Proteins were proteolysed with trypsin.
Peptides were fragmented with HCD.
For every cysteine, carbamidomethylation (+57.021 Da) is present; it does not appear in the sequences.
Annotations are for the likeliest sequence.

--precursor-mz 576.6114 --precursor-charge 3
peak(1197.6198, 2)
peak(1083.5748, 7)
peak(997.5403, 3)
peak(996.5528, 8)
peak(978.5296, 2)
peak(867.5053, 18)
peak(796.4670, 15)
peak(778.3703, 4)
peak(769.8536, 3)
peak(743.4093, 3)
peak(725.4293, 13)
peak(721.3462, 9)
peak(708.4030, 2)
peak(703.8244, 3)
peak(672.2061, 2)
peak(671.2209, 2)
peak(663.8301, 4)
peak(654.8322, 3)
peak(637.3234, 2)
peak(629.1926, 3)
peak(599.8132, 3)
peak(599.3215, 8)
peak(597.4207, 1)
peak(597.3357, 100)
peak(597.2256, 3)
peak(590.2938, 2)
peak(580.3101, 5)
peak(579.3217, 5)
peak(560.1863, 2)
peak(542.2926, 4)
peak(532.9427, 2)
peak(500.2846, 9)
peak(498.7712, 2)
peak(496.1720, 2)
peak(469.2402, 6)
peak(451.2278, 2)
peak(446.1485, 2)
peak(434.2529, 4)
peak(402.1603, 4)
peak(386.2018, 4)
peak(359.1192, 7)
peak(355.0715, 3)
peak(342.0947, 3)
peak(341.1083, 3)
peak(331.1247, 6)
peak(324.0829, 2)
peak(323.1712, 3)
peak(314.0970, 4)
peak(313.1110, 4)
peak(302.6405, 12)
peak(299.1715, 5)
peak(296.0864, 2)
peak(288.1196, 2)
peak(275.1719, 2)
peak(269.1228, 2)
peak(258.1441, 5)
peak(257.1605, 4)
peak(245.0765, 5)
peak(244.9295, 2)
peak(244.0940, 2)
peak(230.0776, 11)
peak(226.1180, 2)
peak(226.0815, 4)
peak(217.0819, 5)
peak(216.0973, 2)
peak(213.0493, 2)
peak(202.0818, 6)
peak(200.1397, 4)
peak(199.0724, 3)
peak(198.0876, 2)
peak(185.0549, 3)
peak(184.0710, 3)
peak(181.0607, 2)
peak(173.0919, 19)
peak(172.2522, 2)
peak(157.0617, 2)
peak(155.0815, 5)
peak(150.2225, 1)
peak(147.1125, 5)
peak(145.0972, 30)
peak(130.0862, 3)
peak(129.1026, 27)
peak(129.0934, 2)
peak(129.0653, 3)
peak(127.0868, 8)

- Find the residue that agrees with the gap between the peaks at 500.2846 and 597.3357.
  Gap: 97.0511 | Match: proline (P) | Residue mass: 97.0528

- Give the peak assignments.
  {"129.1026": "y1-H2O", "130.0862": "y1-NH3", "145.0972": "a2", "147.1125": "y1", "155.0815": "b2-H2O", "173.0919": "b2", "184.0710": "int(NS-H2O)", "198.0876": "int(TN-H2O)", "199.0724": "int(SE-H2O)", "200.1397": "int(AK)", "202.0818": "int(NS)", "216.0973": "int(TN)", "217.0819": "int(SE)", "226.0815": "int(EN-H2O)", "226.1180": "int(PQ)", "230.0776": "int(ND)", "244.0940": "int(EN)", "245.0765": "int(DE)", "257.1605": "y2-H2O", "258.1441": "y2-NH3", "269.1228": "b3-H2O", "275.1719": "y2", "288.1196": "int(SEA)", "299.1715": "y5^2+", "323.1712": "int(PPQ)", "331.1247": "int(TND)", "341.1083": "int(NDE-H2O)", "359.1192": "int(NDE)", "386.2018": "y3-NH3", "402.1603": "b4", "434.2529": "y8^2+", "446.1485": "int(DENS)", "451.2278": "int(PPQQ)", "498.7712": "y9^2+", "500.2846": "y4", "542.2926": "y10^2+", "580.3101": "y5-NH3", "597.3357": "y5", "599.3215": "y11^2+", "654.8322": "y12-H2O^2+", "663.8301": "y12^2+", "708.4030": "y6-NH3", "721.3462": "y13^2+", "725.4293": "y6", "769.8536": "y14-NH3^2+", "778.3703": "y14^2+", "796.4670": "y7", "867.5053": "y8", "978.5296": "y9-H2O", "996.5528": "y9", "1083.5748": "y10", "1197.6198": "y11"}

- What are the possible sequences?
  ATNDENSEAAKPPQQK, 99%

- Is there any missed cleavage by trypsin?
  No, none.

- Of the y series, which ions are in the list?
  y1, y2, y4, y5, y6, y7, y8, y9, y10, y11, y12, y13 and y14.